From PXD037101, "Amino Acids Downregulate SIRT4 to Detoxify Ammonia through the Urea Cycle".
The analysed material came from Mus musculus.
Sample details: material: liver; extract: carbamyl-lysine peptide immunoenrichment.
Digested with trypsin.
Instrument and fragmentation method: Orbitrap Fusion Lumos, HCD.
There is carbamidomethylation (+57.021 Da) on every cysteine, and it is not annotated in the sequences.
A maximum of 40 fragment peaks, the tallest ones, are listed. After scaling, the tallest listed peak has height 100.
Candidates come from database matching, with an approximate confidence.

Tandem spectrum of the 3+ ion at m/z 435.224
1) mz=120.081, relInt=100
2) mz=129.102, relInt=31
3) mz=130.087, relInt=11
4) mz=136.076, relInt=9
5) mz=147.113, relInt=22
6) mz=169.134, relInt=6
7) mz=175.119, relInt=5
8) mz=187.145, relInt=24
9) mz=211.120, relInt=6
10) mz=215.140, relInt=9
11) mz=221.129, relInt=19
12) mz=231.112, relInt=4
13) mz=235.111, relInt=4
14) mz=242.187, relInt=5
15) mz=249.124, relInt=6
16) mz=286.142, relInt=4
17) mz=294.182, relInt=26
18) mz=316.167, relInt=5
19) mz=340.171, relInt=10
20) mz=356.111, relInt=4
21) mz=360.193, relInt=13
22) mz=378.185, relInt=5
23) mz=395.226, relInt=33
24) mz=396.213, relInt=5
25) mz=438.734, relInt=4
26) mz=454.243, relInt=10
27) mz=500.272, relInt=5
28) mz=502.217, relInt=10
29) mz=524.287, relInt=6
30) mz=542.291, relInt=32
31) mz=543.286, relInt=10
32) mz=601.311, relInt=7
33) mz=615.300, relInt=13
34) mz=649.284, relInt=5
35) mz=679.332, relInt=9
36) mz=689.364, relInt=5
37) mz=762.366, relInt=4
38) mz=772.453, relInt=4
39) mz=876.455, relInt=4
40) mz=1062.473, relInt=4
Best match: IKEEDFFTFK, probability 0.99
Formula: C63H90N12O18
Matched intensity: 67%
From protein: UDP-glucuronosyltransferase (Ugt1a5, B2RT14)
Position in protein: 65-74
Precursor neutral mass: 1302.650 Da
Annotated peaks: {"y1": 147.113, "y2": 294.182, "y3": 395.226, "y4": 542.291, "y5": 689.364, "y8": 1062.473, "b2": 242.187, "b4": 500.272, "b5": 615.300, "b6": 762.366, "y1-H2O": 129.102, "y1-NH3": 130.087, "y4-H2O": 524.287, "int. FT-CO": 221.129, "int. FT-H2O": 231.112, "int. FT": 249.124, "int. KEED": 502.217, "immonium F": 120.081}